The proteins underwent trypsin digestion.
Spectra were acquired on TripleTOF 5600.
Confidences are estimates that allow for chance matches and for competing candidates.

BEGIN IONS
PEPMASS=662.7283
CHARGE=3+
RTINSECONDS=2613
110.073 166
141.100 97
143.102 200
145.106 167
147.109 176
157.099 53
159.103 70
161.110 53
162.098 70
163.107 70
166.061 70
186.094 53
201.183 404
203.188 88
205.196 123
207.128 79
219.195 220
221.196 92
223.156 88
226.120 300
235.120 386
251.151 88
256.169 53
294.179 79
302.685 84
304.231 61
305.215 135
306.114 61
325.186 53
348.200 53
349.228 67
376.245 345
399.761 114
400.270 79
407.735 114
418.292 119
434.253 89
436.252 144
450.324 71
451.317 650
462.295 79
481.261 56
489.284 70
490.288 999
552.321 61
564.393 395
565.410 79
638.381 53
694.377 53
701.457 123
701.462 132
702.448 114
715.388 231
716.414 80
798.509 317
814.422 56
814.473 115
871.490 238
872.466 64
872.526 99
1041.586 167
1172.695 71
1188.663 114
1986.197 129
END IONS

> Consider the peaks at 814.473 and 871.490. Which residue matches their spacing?
The gap comes to 57.017. The residue that fits is glycine (G), residue mass 57.021.

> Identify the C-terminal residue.
K, that is, lysine.

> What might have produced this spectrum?
(itraq8)-ANPQVGVAFPHIK(itraq8) (confidence 99%)

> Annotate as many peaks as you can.
| m/z | ion |
|---|---|
| 110.07 | imm(H) |
| 223.16 | int HI-28 |
| 251.15 | int HI |
| 325.19 | int PQV |
| 348.20 | int PHI |
| 376.25 | b1 |
| 399.76 | y4(2+) |
| 451.32 | y1 |
| 462.30 | a2 |
| 490.29 | b2 |
| 564.39 | y2 |
| 701.46 | y3 |
| 715.39 | b4 |
| 798.51 | y4 |
| 814.47 | b5 |
| 871.49 | b6 |
| 1041.59 | b8 |
| 1172.70 | y8 |
| 1188.66 | b9 |

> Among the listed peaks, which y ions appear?
y1, y2, y3, y4 and y8.

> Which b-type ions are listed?
b1, b2, b4, b5, b6, b8 and b9.

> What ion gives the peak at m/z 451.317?
The signal at m/z 451.317 corresponds to y1, namely the last residue (K), charge 1+.